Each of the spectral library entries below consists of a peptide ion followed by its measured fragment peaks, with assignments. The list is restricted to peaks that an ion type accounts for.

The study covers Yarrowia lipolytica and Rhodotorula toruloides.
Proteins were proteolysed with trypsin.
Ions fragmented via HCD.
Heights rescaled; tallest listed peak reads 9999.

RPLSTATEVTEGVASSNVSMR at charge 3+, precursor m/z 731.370
(175.1178, 484) y1+
(187.0703, 215) int EG
(203.1014, 205) int TE-CO
(213.0856, 275) int TE-H2O
(231.0965, 655) int TE
(288.1179, 1152) int TEG
(306.1594, 361) y2+
(355.2028, 221) b7-H2O++
(387.1881, 273) int VTEG
(393.1903, 1459) y3+
(419.7238, 875) b8-H2O++
(428.7288, 1046) b8++
(469.2587, 282) b9-H2O++
(478.2626, 1205) b9++
(492.2595, 536) y4+
(519.7824, 2546) b10-H2O++
(528.7872, 2285) b10++
(584.3026, 1467) b11-H2O++
(593.3092, 671) b11++
(606.3016, 1224) y5+
(612.8138, 1327) b12-H2O++
(621.8196, 4235) b12++
(626.3592, 632) b6+
(662.3501, 319) b13-H2O++
(671.3542, 1027) b13++
(693.3344, 2597) y6+
(697.8678, 239) b14-H2O++
(706.8719, 512) b14++
(709.4010, 274) b7-H2O+
(725.3668, 465) prec-H2O+++
(727.4088, 859) b7+
(762.3574, 262) y7-H2O+
(780.3665, 7157) y7+
(833.3947, 423) y8-H2O+
(834.3775, 229) y8-NH3+
(851.4034, 9999) y8+
(856.4516, 4487) b8+
(900.4590, 577) b18++
(927.5237, 286) a9+
(950.4724, 1625) y9+
(955.5200, 4025) b9+
(989.4778, 207) y10-H2O+
(1007.4930, 4558) y10+
(1038.5568, 893) b10-H2O+
(1056.5658, 1361) b10+
(1118.5278, 193) y11-H2O+
(1136.5345, 1549) y11+
(1185.6118, 1326) b11+
(1237.5839, 1310) y12+
(1242.6320, 4411) b12+
(1341.7013, 549) b13+
Reliability: very strong, 99%